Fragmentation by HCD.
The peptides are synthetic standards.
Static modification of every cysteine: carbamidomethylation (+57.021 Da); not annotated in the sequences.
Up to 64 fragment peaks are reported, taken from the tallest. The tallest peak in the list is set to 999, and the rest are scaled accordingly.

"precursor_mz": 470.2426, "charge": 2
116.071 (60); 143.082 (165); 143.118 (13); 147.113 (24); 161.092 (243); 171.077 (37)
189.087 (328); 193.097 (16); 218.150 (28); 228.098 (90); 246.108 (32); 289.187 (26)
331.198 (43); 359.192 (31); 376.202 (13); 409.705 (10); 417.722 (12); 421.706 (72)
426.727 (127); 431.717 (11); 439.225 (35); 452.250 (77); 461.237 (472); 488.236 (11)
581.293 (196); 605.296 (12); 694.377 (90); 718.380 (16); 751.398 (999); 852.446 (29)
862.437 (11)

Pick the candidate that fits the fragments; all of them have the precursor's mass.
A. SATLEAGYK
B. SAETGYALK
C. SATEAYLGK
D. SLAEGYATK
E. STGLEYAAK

Result: E, STGLEYAAK.

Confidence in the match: confident
Annotated peaks: AA internal (143.082), y1 (147.113), a2 (161.092), b2-H2O (171.077), b2 (189.087), y2 (218.150), b3-H2O (228.098), b3 (246.108), y3 (289.187), a4 (331.198), b4 (359.192), y7 2+ (376.202), y8-H2O 2+ (417.722), y8 2+ (426.727), y4 (452.250), p-H2O 2+ (461.237), b5 (488.236), y5 (581.293), y6 (694.377), y7 (751.398), y8 (852.446)